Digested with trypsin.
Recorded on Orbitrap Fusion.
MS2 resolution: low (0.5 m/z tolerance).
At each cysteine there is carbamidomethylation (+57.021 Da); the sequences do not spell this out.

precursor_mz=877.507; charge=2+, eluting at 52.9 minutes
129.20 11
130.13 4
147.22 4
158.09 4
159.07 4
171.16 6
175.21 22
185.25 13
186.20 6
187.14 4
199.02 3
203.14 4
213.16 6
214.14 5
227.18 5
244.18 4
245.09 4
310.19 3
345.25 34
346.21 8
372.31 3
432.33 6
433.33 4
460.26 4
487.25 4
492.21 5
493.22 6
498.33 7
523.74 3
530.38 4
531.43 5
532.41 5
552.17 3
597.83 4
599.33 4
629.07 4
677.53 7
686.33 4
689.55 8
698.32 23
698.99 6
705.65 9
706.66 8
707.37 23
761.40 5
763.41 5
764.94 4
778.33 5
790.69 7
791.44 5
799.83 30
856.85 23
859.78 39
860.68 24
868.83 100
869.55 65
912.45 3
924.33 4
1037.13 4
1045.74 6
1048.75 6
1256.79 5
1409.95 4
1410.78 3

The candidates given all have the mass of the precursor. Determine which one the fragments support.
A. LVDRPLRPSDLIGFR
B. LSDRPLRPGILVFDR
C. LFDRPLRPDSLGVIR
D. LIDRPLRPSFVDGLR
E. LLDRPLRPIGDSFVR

Answer: D, LIDRPLRPSFVDGLR. Matches among the b and y ions: 5 for A, 2 for B, 8 for C, 14 for D and 9 for E.

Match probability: 0.99
Ion assignments: 158.09 is y_1-NH3 | 175.21 is y_1 | 227.18 is b_2 | 345.25 is y_3 | 460.26 is y_4 | 498.33 is b_4 | 629.07 is y_11++ | 689.55 is y_6-NH3 | 698.32 is y_12-H2O++ | 705.65 is b_12++ | 707.37 is y_12++ | 868.83 is p-H2O++ | 1048.75 is b_9 | 1256.79 is y_11 | 1409.95 is b_12 | 1410.78 is b_12 13C